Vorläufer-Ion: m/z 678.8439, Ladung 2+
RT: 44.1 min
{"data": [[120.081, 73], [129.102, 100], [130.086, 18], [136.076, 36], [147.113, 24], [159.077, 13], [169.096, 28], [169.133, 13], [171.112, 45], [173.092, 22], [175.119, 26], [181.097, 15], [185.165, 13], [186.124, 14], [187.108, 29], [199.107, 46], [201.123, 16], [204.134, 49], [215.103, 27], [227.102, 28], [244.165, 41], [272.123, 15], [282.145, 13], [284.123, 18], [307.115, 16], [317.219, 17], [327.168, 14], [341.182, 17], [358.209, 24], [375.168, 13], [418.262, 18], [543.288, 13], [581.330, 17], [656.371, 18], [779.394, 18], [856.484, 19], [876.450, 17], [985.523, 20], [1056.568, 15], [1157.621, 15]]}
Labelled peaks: {"129.102": "y1-H2O", "120.081": "imm(F)", "204.134": "y2", "136.076": "imm(Y)", "187.108": "a2", "215.103": "b2", "147.113": "y1", "130.086": "y1-NH3", "418.262": "y4", "317.219": "y3", "581.330": "y5", "272.123": "b3", "186.124": "y2-H2O", "543.288": "y9^2"}
Match: VDGTFQQYTIGK (high, 99%)
PTMs: none; Molecular formula: C61H93N15O20; Calculated monoisotopic mass: 1355.6721 Da; Mass error: +0.8 ppm; Cleavages seen: 7 of 11; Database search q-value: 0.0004; Observed mass: 1355.673 Da; Peptide ends: one end was not made by the enzyme; Residues the ladder does not order: V1-D2, T4-Q7

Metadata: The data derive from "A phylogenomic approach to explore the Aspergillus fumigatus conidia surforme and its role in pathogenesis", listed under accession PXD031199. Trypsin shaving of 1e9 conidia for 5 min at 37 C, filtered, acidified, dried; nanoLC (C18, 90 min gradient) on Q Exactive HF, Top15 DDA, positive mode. Digestion: trypsin. Note that the instrument was Q Exactive HF.